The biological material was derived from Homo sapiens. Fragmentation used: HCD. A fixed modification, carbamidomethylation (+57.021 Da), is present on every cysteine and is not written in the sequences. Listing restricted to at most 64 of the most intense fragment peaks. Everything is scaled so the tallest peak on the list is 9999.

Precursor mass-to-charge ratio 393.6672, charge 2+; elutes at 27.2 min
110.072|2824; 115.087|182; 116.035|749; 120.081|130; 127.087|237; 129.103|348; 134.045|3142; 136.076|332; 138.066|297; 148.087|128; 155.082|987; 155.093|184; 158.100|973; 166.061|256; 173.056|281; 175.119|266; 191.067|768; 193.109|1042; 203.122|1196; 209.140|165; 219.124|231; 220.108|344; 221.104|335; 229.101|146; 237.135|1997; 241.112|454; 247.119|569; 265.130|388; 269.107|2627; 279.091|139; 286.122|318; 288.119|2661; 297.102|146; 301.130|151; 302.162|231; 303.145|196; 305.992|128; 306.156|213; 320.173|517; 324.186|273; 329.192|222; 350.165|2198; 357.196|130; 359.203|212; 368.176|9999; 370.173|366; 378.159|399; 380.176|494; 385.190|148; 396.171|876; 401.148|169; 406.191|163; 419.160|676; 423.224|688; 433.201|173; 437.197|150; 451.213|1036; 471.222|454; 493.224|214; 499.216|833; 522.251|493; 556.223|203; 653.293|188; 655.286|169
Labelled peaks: 134.045 -> y1 | 191.067 -> y2 | 288.119 -> y3 | 419.160 -> y4 | 556.223 -> y5 | 655.286 -> y6 | 368.176 -> b3 | 499.216 -> b4 | 653.293 -> b6 | 116.035 -> y1-18 | 173.056 -> y2-18 | 401.148 -> y4-18 | 350.165 -> b3-18 | 203.122 -> a2 | 471.222 -> a4 | 127.087 -> int PG-28 | 155.082 -> int PG | 209.140 -> int VH-28 | 229.101 -> int MP | 237.135 -> int VH | 241.112 -> int HM-28 | 269.107 -> int HM | 286.122 -> int MPG | 110.072 -> imm. H
What it could be:
1. MVHMPGD	99%
Mods: none
Formula: C32H51N9O10S2
Explained intensity: 71%
Bonds covered: 6 of 6
Stretches of unproven order: none